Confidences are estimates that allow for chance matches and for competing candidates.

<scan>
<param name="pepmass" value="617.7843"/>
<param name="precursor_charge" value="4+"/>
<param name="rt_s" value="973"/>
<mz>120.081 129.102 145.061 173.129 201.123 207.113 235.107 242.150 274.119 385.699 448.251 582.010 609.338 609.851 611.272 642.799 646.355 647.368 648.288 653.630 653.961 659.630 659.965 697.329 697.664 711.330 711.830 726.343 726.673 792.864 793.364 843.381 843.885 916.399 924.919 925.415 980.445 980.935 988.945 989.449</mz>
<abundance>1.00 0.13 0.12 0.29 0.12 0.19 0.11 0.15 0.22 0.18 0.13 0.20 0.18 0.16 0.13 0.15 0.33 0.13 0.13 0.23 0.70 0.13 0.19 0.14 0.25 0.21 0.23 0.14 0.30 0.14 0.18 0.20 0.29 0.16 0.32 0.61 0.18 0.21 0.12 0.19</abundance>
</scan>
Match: GSFSIQYTYHVDANDHDQSRK
Estimated confidence: very high, 99%
Modifications: none
Chemical formula: C106H154N32O37
Calculated mass: 2467.1153 Da
Precursor error: -2.9 ppm
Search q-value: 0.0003
Source protein: Semenogelin-1 (SEMG1, P04279)
Ions assigned:
ion	m/z
y6²⁺	385.699
y11²⁺	642.799
y12²⁺	711.330
y13²⁺	792.864
y14²⁺	843.381
y15²⁺	924.919
y16²⁺	988.945
y16³⁺	659.630
y17³⁺	697.329
y18³⁺	726.343
b2	145.061
y1-H2O	129.102
y15-NH3²⁺	916.399
y16-NH3²⁺	980.445
b3-H2O	274.119
immonium F	120.081
y16³⁺ 13C	659.965
y17³⁺ 13C	697.664
y12²⁺ 13C	711.830
y18³⁺ 13C	726.673
y13²⁺ 13C	793.364
y14²⁺ 13C	843.885
y15²⁺ 13C	925.415
y16²⁺ 13C	989.449

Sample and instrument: The sample was taken from Homo sapiens. Sample details: material: sperm; extract: acid-extracted protamines, gel bands of protamine 1 and 2. enzyme=trypsin. These spectra were measured on Orbitrap Fusion Lumos.